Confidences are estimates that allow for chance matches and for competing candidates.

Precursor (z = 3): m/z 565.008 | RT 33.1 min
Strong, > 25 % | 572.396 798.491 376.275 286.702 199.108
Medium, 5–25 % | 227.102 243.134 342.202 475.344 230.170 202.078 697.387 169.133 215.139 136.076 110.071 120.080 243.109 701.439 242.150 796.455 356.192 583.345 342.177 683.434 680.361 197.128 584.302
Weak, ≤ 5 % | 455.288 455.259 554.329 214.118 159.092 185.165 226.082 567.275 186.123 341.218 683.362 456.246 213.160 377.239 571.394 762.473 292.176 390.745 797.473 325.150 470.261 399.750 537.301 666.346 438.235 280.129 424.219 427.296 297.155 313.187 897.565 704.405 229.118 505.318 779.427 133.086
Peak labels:
169.133  int VP-CO
185.165  int VI-CO
186.123  int NV-CO
197.128  int VP
199.108  int PE-CO
213.160  int VI
214.118  int NV
215.139  a2
227.102  int PE
229.118  int EV
230.170  intact tag
242.150  int IQ
243.109  int QN
243.134  b2
286.702  y3++
313.187  int NVV
341.218  int VIQ
342.177  int QNV
342.202  b3
356.192  int IQN
376.275  y1
390.745  y5-H2O++
399.750  y5++
455.259  int VIQN
455.288  b4
470.261  int EVIQ
475.344  y2
572.396  y3
583.345  b5
680.361  b6-NH3
683.434  y4-H2O
697.387  b6
701.439  y4
779.427  b7-NH3
796.455  b7
798.491  y5
897.565  y6
Best hit: IEVIQNVVPEPVK[TMT6plex]
Posterior probability: 0.99
Modified residues: a TMT 6/10/11-plex tag on K13 | Elemental formula: C75[13C]4H134N17[15N]O22 | Calculated monoisotopic mass: 1692.0025 Da | Backbone bonds with an ion: 11 of 12 | Residues the ladder does not order: I1-E2

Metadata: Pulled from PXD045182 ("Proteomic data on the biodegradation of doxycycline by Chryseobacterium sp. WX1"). The material is from Chryseobacterium sp. P567. Recorded for this sample: strain: WX1; material: cells; time: 24 h; medium: doxycycline degradation medium. Digestion enzyme: trypsin. The peptide ions were fragmented by HCD; the mass spectrometer was Orbitrap Exploris 480.